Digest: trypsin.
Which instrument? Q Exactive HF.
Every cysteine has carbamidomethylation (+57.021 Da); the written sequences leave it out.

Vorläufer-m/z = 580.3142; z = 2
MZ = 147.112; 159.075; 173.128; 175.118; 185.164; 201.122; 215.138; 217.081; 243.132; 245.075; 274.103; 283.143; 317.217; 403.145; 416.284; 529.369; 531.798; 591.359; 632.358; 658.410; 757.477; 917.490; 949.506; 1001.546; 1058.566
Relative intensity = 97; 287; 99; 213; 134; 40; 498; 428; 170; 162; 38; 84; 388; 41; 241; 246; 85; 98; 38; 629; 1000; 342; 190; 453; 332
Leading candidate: SGEEVEIVGIK
Confidence in the match: 0.99
Modified residues: none
Molecular formula: C50H86N12O19
Calculated monoisotopic mass: 1158.6132 Da
Error: +0.5 ppm
Share of listed intensity explained: 53%
Bond coverage: 7 of 10
Precursor neutral mass: 1158.614 Da
What each peak is: 147.112 is y1, 317.217 is y3, 416.284 is y4, 529.369 is y5, 658.410 is y6, 757.477 is y7, 274.103 is b3, 403.145 is b4, 215.138 is internal EI-CO, 243.132 is internal EI